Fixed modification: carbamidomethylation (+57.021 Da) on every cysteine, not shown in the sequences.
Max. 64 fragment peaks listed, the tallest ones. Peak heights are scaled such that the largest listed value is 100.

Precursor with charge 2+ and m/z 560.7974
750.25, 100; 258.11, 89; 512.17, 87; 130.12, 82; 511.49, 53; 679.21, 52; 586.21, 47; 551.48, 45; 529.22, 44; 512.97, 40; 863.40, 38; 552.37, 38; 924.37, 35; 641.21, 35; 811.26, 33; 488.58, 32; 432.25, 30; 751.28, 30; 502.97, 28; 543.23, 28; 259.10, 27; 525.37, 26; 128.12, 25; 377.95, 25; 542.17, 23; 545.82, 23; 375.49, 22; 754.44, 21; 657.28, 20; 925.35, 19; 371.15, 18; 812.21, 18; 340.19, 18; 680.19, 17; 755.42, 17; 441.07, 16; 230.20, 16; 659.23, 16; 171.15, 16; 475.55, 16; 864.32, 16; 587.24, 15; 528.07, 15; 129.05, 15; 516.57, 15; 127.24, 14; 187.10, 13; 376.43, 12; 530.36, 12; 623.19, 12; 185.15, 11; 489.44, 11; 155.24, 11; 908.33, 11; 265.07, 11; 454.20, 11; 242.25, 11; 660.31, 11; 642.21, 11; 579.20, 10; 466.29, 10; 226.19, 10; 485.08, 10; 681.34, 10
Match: AWIAHTQQR(+10)
Probability correct: 99%
Modifications: a heavy SILAC label on R9 | Calculated mass: 1119.5813 Da | Intensity explained: 32% | Backbone bonds with an ion: 7 of 8 | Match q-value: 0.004 | Order not fixed by the main ion series: none
Ions assigned:
- 185.15: y1
- 258.11: b2
- 340.19: y5^2
- 371.15: b3
- 432.25: y7^2
- 441.07: y3
- 525.37: y8^2
- 542.17: y4
- 551.48: precursor-H2O^2
- 579.20: b5
- 679.21: y5
- 750.25: y6
- 751.28: y6 M+1
- 863.40: y7
- 864.32: y7 M+1

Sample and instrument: Derived from Sus scrofa domesticus. Proteins were cut into peptides with trypsin. MS/MS on Orbitrap Fusion Lumos, fragmentation by HCD. Expect fragment mass errors of up to 0.5 m/z.